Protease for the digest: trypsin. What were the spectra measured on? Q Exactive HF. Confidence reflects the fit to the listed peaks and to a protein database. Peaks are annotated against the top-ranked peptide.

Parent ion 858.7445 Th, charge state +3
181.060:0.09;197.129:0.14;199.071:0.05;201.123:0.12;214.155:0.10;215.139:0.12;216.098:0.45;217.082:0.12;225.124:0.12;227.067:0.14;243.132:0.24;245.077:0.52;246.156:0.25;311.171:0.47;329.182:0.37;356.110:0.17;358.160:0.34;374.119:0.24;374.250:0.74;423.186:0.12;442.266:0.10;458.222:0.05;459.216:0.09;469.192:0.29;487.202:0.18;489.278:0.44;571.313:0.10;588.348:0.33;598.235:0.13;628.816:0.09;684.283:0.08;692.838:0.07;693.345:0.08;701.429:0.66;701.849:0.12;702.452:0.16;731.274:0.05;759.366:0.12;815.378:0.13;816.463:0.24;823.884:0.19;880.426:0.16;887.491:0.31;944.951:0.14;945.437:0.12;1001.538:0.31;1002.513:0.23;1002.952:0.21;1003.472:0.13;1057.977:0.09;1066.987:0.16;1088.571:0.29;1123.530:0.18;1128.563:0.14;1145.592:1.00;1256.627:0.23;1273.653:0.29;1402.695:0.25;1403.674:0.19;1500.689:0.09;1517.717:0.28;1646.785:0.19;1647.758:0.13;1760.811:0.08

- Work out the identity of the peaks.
  m/z 246.16: y2 +AR
m/z 374.25: y3 +K
m/z 489.28: y4 +D
m/z 588.35: y5 +V
m/z 701.43: y6 +L
m/z 816.46: y7 +D
m/z 887.49: y8 +A
m/z 1001.54: y9 +N
m/z 1088.57: y10 +S
m/z 1145.59: y11 +G
m/z 1273.65: y12 +Q
m/z 1402.70: y13 +E
m/z 701.85: y13²⁺
m/z 1517.72: y14 +D
m/z 759.37: y14²⁺
m/z 823.88: y15²⁺ +E
m/z 880.43: y16²⁺ +L
m/z 944.95: y17²⁺ +E
m/z 1066.99: y19²⁺ +ED
m/z 1123.53: y20²⁺ +L
m/z 201.12: b2 +IS
m/z 329.18: b3 +Q
m/z 442.27: b4 +L
m/z 571.31: b5 +E
m/z 815.38: b7 +DE
m/z 1128.56: y11-NH3
m/z 1256.63: y12-NH3
m/z 628.82: y12-NH3²⁺
m/z 692.84: y13-H2O²⁺
m/z 1500.69: y14-NH3
m/z 1057.98: y19-H2O²⁺
m/z 311.17: b3-H2O
m/z 215.14: internal-LE-CO
m/z 216.10: internal-SQ
m/z 217.08: internal-ED-CO
m/z 225.12: internal-LE-H2O
m/z 227.07: internal-ED-H2O
m/z 243.13: internal-LE
m/z 245.08: internal-ED
m/z 356.11: internal-EDE-H2O
m/z 358.16: internal-LED
m/z 374.12: internal-EDE
m/z 458.22: internal-SQLE
m/z 487.20: internal-LEDE
m/z 693.35: y13-H2O²⁺ M+1

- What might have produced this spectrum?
  ISQLEDELEDEQGSNADLVDKAR 0.99